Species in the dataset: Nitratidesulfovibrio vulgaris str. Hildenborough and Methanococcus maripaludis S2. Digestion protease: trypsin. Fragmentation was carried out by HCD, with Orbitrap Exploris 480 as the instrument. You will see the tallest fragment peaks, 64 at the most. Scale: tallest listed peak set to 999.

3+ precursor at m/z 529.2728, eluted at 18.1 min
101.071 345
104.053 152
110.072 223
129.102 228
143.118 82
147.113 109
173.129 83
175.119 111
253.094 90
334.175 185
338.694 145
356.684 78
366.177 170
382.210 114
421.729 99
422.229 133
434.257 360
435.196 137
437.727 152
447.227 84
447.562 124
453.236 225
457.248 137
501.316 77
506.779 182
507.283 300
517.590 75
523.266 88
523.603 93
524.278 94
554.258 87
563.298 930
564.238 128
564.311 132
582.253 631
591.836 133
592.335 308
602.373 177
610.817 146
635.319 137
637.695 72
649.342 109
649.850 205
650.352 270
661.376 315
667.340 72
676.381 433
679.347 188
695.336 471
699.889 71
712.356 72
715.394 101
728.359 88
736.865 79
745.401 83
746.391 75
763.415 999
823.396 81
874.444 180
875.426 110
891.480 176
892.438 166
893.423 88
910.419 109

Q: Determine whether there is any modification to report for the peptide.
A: No modification to report.

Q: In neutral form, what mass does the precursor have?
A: It comes to 1584.797 Da, via (m/z − 1.00728) × 3.

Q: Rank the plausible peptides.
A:
1) LDHSEIQSLEMRK	0.99

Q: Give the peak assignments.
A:
Q immonium 101.07
M immonium 104.05
H immonium 110.07
y1-H2O 129.10
y1 147.11
internal-DH 253.09
y5 2+ 338.69
b3 366.18
y6 2+ 382.21
y3 434.26
b4-H2O 435.20
y7-NH3 2+ 437.73
y11 3+ 453.24
precursor-H2O 3+ 523.27
precursor-NH3 3+ 523.60
a5 554.26
y4 563.30
b5-H2O 564.24
b5 582.25
y10 2+ 610.82
a6 667.34
y5 676.38
y11 2+ 679.35
b6 695.34
y12 2+ 736.87
y6-H2O 745.40
y6-NH3 746.39
y6 763.42
b7 823.40
y7-NH3 874.44
y7 891.48
b8 910.42